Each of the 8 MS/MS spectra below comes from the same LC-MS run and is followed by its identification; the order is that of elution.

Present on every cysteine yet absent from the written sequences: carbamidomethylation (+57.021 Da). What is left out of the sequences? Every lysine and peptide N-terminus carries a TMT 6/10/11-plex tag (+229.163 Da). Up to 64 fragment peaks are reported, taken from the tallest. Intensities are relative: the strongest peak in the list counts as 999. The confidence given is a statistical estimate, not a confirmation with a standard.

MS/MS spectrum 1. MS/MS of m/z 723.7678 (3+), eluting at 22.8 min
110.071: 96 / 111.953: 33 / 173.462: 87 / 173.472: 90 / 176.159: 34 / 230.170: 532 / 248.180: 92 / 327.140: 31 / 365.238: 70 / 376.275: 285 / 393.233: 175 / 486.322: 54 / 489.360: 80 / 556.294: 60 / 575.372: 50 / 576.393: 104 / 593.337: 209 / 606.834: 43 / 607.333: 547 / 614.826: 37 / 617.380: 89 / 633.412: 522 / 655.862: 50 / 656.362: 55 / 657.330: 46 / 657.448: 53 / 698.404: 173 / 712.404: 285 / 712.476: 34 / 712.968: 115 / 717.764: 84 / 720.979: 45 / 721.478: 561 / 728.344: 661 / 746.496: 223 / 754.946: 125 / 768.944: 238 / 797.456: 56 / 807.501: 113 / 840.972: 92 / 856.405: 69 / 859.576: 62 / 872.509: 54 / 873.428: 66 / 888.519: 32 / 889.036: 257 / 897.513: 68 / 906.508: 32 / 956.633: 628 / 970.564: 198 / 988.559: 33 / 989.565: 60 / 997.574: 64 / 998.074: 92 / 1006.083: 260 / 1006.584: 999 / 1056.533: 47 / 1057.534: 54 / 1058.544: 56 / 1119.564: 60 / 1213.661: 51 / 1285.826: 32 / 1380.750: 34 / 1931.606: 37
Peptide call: YYGDQKPLIGSIK
Assignment confidence: 0.99
Peak labels:
230.170 → tag ion
365.238 → a_1
376.275 → y_1
393.233 → b_1
486.322 → internal-QK
489.360 → y_2
556.294 → b_2
576.393 → y_3
607.333 → b_6²⁺
633.412 → y_4
655.862 → b_7²⁺
656.362 → b_7²⁺ isotope
657.448 → y_8²⁺
698.404 → internal-DQKP
712.404 → b_8²⁺
712.476 → y_9-H2O²⁺
712.968 → y_9-NH3²⁺
717.764 → parent-H2O³⁺
721.478 → y_9²⁺
728.344 → b_4
746.496 → y_5
768.944 → b_9²⁺
797.456 → b_10²⁺
807.501 → y_11²⁺
840.972 → b_11²⁺
856.405 → b_5
859.576 → y_6
889.036 → y_12²⁺
897.513 → b_12²⁺
956.633 → y_7
1213.661 → b_6

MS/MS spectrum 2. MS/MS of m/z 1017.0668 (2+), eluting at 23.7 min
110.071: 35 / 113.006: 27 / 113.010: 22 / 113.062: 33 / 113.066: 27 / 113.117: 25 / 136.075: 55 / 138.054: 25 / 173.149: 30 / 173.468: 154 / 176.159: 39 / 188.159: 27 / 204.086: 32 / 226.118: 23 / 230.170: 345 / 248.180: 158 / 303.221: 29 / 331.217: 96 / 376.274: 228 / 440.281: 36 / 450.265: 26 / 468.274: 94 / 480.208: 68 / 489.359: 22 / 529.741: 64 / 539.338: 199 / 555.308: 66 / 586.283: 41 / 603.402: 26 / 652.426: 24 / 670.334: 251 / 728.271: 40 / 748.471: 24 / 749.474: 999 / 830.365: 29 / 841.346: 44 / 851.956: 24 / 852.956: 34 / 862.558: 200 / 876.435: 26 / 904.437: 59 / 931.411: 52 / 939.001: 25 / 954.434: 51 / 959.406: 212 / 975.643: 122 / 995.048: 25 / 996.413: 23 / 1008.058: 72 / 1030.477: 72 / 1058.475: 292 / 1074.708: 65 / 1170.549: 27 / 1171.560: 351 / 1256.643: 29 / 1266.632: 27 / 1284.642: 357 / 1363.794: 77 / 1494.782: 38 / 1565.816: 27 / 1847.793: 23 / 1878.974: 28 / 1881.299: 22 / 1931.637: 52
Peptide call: THSDCEVIIPLYK
Assignment confidence: 0.90
Peak labels:
110.071 → imm. H
136.075 → imm. Y
230.170 → tag ion
303.221 → a_1
331.217 → b_1
376.274 → y_1
440.281 → a_2
450.265 → b_2-H2O
468.274 → b_2
480.208 → b_6²⁺
529.741 → b_7²⁺
539.338 → y_2
555.308 → b_3
586.283 → b_8²⁺
652.426 → y_3
670.334 → b_4
749.474 → y_4
830.365 → b_5
851.956 → y_12²⁺
862.558 → y_5
931.411 → a_6
959.406 → b_6
975.643 → y_6
1008.058 → parent-H2O²⁺
1030.477 → a_7
1058.475 → b_7
1074.708 → y_7
1171.560 → b_8
1256.643 → a_9
1266.632 → b_9-H2O
1284.642 → b_9
1363.794 → y_9
1494.782 → b_11

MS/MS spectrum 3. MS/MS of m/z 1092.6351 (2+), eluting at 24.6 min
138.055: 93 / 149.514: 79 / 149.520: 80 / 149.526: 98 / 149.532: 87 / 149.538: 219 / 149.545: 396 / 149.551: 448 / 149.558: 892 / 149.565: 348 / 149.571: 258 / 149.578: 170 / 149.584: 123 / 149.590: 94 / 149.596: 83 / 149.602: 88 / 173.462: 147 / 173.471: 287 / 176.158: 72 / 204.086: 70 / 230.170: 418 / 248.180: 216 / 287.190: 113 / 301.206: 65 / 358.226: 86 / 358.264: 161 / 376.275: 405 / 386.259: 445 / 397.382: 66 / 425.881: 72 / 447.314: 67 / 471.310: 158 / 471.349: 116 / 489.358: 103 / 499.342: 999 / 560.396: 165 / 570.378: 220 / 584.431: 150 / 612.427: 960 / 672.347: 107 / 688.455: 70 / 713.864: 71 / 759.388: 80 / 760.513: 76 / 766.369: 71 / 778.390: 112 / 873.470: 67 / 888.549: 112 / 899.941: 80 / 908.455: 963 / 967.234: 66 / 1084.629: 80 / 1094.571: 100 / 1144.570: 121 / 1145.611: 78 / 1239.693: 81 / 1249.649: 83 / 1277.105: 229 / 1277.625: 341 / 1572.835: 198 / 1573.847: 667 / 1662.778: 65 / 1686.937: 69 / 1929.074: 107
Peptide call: GVIIPTTQEEAQQALK
Assignment confidence: 0.99
Peak labels:
230.170 → tag ion
287.190 → b_1
358.264 → a_2
376.275 → y_1
386.259 → b_2
471.349 → a_3
489.358 → y_2
499.342 → b_3
560.396 → y_3
584.431 → a_4
612.427 → b_4
688.455 → y_4
1572.835 → y_12

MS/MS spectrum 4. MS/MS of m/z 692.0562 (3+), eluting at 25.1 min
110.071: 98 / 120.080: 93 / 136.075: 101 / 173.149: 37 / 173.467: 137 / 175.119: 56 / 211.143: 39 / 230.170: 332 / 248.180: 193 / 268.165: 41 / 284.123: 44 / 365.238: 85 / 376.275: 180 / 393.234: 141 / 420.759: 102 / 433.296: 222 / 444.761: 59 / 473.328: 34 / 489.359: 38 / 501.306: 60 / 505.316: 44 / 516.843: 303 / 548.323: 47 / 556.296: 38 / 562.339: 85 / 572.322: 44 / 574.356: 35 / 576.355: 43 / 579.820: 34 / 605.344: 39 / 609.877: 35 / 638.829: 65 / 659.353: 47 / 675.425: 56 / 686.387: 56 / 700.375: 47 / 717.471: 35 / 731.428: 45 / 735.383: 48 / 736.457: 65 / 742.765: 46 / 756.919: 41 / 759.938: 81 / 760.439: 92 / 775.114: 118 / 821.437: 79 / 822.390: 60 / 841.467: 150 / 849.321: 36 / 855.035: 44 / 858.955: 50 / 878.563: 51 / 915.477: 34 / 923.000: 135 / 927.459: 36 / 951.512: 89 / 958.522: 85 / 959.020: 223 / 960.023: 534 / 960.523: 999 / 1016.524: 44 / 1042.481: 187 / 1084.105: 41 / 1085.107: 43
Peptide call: YYGGWADKIEGK
Assignment confidence: 0.99
Peak labels:
136.075 → imm. Y
230.170 → tag ion
365.238 → a_1
376.275 → y_1
393.234 → b_1
433.296 → y_2
516.843 → y_5²⁺
556.296 → b_2
562.339 → y_3
574.356 → y_6²⁺
609.877 → y_7²⁺
675.425 → y_4
686.387 → parent-NH3³⁺
700.375 → b_8²⁺
731.428 → y_9²⁺
756.919 → b_9²⁺
759.938 → y_10²⁺
760.439 → y_10²⁺ isotope
821.437 → b_10²⁺
841.467 → y_11²⁺
927.459 → b_6
1042.481 → b_7

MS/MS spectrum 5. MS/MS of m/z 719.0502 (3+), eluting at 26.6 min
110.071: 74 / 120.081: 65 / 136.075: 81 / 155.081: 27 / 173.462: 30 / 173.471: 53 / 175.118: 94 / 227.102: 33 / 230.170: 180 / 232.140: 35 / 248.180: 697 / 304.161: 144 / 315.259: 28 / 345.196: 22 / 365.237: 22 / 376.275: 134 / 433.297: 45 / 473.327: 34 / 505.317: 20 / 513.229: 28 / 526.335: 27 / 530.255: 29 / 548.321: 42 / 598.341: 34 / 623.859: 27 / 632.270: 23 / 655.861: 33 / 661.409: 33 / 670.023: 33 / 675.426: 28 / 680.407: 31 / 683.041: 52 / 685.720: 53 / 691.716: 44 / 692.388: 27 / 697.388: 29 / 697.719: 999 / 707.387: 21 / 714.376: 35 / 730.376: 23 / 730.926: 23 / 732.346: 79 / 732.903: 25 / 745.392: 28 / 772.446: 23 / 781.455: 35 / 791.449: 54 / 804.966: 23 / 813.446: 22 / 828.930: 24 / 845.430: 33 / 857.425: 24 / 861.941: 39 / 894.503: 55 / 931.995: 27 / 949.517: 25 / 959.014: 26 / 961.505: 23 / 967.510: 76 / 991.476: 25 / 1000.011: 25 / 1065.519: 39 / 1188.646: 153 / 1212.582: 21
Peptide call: LM[Oxidation]RPSLFGYITTPEER
Assignment confidence: 0.90
Peak labels:
120.081 → imm. F
136.075 → imm. Y
175.118 → y_1
230.170 → tag ion
304.161 → y_2
315.259 → a_1
513.229 → y_4-NH3
530.255 → y_4
655.861 → b_9²⁺
697.719 → parent-CH4SO³⁺
732.346 → y_6
813.446 → b_12²⁺
845.430 → y_7
991.476 → y_8-NH3
1065.519 → y_9
1212.582 → y_10

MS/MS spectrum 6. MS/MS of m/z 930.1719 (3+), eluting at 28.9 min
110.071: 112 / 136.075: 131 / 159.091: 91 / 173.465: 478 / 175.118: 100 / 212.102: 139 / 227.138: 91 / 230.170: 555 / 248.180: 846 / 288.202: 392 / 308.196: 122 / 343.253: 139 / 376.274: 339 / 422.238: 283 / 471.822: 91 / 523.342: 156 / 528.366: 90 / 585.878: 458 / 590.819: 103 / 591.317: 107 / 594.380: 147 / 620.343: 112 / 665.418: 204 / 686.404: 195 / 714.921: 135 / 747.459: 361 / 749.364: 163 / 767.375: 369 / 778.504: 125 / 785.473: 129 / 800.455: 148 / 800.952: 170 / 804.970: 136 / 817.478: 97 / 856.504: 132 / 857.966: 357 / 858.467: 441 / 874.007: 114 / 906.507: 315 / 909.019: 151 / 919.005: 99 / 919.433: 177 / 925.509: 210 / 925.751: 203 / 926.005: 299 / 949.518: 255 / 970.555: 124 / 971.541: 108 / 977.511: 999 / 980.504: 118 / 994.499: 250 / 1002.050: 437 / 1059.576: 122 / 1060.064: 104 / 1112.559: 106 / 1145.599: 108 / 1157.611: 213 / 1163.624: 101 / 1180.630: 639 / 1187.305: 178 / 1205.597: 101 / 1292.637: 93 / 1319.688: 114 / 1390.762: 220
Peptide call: GYESTPLPPLNPLPEHIITSDIR
Assignment confidence: 0.90
Peak labels:
110.071 → imm. H
136.075 → imm. Y
175.118 → y_1
230.170 → tag ion
288.202 → y_2
308.196 → internal-PLP
422.238 → internal-PPLN
590.819 → y_10²⁺
591.317 → y_10²⁺ isotope
749.364 → b_5-H2O
767.375 → b_5
800.455 → y_7-NH3
817.478 → y_7
857.966 → y_15²⁺
858.467 → y_15²⁺ isotope
906.507 → y_16²⁺
949.518 → a_7
977.511 → b_7
1180.630 → y_10
1390.762 → y_12

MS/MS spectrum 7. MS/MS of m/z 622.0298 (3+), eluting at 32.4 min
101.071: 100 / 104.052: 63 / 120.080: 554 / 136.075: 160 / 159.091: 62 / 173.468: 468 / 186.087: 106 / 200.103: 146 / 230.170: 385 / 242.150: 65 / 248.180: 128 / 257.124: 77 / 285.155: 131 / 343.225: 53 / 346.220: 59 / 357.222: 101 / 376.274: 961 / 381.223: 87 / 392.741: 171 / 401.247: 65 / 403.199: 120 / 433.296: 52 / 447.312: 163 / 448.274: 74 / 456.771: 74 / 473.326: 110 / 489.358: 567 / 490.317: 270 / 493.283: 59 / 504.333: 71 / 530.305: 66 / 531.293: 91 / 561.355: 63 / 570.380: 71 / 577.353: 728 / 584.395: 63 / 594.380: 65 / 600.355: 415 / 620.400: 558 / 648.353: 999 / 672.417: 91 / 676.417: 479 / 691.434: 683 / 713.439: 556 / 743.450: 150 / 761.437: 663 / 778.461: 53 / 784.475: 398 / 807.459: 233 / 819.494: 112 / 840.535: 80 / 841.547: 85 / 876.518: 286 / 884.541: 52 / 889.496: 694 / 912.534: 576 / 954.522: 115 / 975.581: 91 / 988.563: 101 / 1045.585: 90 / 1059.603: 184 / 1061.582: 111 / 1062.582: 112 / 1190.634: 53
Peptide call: FAEAIQVGQAMIK
Assignment confidence: 0.99
Peak labels:
101.071 → imm. Q
104.052 → imm. M
120.080 → imm. F
186.087 → internal-GQ
200.103 → internal-QA
230.170 → tag ion
242.150 → internal-IQ
257.124 → internal-GQA
285.155 → internal-QVG
346.220 → y_4²⁺
376.274 → y_1
448.274 → b_2
489.358 → y_2
600.355 → y_9-NH3²⁺
620.400 → y_3
648.353 → b_4
691.434 → y_4
761.437 → b_5
819.494 → y_5
876.518 → y_6
889.496 → b_6
975.581 → y_7
988.563 → b_7
1045.585 → b_8

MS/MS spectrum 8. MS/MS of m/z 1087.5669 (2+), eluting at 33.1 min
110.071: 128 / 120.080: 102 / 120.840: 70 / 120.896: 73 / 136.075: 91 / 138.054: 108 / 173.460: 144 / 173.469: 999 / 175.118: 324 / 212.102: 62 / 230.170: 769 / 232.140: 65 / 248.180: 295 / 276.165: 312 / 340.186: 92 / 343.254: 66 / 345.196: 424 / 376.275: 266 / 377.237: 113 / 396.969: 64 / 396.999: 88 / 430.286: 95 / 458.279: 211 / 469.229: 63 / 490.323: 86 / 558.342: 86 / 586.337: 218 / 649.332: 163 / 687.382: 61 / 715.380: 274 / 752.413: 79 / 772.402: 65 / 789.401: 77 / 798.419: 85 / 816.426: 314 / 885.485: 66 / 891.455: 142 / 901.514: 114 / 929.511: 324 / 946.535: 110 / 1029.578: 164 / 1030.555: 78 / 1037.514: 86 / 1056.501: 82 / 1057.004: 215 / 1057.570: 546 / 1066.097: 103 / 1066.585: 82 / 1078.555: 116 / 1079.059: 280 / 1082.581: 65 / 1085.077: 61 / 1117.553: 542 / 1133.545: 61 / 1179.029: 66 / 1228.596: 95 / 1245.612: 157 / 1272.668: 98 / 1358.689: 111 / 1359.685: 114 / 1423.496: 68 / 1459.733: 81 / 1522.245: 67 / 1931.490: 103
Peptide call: DLQETLQPELEMIETR
Assignment confidence: 0.99
Peak labels:
175.118 → y_1
230.170 → tag ion
276.165 → y_2
340.186 → internal-PEL
345.196 → b_1
430.286 → a_2
458.279 → b_2
469.229 → internal-PELE
558.342 → a_3
586.337 → b_3
649.332 → y_5
687.382 → a_4
715.380 → b_4
798.419 → b_5-H2O
816.426 → b_5
891.455 → y_7
901.514 → a_6
929.511 → b_6
1029.578 → a_7
1057.570 → b_7
1078.555 → parent-H2O²⁺
1079.059 → parent-H2O²⁺ isotope
1117.553 → y_9
1245.612 → y_10
1358.689 → y_11
1359.685 → y_11 isotope
1459.733 → y_12

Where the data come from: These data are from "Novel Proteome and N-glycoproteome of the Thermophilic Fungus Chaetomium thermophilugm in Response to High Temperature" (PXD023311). Sampled organism(s): Thermochaetoides thermophila. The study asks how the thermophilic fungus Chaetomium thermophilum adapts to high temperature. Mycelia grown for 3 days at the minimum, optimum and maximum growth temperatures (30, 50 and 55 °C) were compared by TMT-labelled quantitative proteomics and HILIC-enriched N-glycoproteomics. Experimental condition: strain: CGMCC 3.17990; material: mycelium; medium: CCM medium; time: 3 days growth; temperature: 30, 50 and 55 °C mixed in one TMT set; fraction: 3. Proteins were cut into peptides with trypsin. Spectra from Q Exactive Plus, fragmentation method HCD.